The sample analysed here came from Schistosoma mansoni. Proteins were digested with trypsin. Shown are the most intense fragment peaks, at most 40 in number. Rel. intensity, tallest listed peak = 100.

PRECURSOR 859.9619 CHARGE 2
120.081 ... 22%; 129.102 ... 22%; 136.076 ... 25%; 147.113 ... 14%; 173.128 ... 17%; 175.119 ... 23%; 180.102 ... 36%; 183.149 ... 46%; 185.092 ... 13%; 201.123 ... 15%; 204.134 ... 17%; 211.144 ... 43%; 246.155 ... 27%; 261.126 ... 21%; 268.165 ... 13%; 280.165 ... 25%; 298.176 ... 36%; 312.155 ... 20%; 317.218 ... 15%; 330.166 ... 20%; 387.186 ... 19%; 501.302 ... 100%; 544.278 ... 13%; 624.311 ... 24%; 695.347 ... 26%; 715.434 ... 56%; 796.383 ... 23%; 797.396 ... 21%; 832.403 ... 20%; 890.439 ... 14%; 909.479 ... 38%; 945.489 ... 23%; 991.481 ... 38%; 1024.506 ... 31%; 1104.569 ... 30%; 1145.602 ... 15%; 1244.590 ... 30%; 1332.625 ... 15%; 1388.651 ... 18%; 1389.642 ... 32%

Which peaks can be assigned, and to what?
147.11 y1 +K
204.13 y2 +G
317.22 y3 +L
501.30 y5 +PS
832.40 y8 +TDD
945.49 y9 +L
1145.60 y11 +TV
211.14 b2 +IP
129.10 y1-H2O
183.15 a2
280.17 int PIS-H2O
298.18 int PIS
312.16 int LTD-H2O
330.17 int LTD
136.08 Imm-Y

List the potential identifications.
IPISYTVLTDDPSLGK
Match confidence: 0.95

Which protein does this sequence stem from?
Arrestin_C domain-containing protein (A0A3Q0KKE8), residues 431 to 446 (not unique: other genes encoding it, 2).

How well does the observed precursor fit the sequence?
The error is -2.7 ppm, given a calculated m/z of 859.9642.

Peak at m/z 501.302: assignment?
m/z 501.302 = y5; the last 5 residues (PSLGK), charge 1+.